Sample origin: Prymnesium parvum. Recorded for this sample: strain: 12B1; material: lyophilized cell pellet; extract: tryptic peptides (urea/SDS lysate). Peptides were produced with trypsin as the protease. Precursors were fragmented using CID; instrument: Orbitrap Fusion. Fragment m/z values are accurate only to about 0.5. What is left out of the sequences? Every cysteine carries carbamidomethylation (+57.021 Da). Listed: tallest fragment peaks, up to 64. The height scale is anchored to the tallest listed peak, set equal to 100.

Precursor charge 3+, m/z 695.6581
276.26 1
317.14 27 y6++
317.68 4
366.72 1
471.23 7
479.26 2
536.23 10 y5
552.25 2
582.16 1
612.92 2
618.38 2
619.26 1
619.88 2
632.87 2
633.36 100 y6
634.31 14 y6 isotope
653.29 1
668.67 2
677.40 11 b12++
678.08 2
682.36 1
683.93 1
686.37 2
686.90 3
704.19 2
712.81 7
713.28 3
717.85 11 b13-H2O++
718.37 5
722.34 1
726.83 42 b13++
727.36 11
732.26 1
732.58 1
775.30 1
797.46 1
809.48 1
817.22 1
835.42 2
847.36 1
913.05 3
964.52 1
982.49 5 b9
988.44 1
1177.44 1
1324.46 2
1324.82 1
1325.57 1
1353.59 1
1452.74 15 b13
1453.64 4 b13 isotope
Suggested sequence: AGSFETELFKQDVPGGCSR (0.99)
Modifications: only the fixed ones | Molecular formula: C89H137N25O31S | Share of listed intensity explained: 72% | Residues whose order the peaks leave open: A1-F9, K10-D12, G15-R19